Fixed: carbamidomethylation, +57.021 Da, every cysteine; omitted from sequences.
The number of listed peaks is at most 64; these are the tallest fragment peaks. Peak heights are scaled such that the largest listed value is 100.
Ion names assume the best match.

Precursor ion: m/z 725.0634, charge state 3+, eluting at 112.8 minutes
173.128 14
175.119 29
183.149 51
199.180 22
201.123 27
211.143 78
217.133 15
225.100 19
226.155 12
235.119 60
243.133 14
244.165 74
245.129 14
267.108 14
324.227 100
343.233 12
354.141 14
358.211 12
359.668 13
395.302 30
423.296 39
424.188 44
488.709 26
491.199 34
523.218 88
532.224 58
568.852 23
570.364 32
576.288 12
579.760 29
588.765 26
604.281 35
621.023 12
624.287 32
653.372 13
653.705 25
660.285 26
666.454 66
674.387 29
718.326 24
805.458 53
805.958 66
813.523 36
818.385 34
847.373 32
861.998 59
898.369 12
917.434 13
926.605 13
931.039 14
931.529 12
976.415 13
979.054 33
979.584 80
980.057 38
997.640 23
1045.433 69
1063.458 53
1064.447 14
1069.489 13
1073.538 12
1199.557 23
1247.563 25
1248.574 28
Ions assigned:
244.165,y2+
343.233,y3+
666.454,y6+
813.523,y7+
926.605,y8+
997.640,y9+
225.100,b2+
354.141,b3+
491.199,b4+
604.281,b5+
718.326,b6+
359.668,b6++
847.373,b7+
424.188,b7++
976.415,b8+
488.709,b8++
532.224,b9++
588.765,b10++
1247.563,b11+
624.287,b11++
226.155,y2-H2O+
1045.433,b9-H2O+
523.218,b9-H2O++
579.760,b10-H2O++
576.288,a5+
173.128,SL-CO internal
183.149,PL-CO internal
201.123,SL internal
211.143,PL internal
217.133,FP-CO internal
245.129,FP internal
267.108,HE internal
324.227,PLL internal
358.211,LFP internal
423.296,PLLV internal
1248.574,b11+ isotope
Top hit: SHEHINEESLALFPLLVPK
Confidence: very high, 99%
Calculated mass: 2172.1579 Da; Precursor error: +4.8 ppm; Intensity explained: 59%; Bond coverage: 14 of 18; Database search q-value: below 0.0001; Protein: NADH dehydrogenase [ubiquinone] 1 alpha subcomplex assembly factor 3 (MEDL_40076, A0A8S3T0F1); Residues: 84-102; Taxon: Mytilus edulis

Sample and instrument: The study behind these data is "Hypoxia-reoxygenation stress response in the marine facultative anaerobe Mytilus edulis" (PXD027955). The sample material stems from Mytilus edulis. Experimental condition: material: digestive gland mitochondria; extract: phosphoprotein enrichment; treatment: normoxic control. Peptides were generated by digestion with trypsin. Instrument for these spectra: Q Exactive.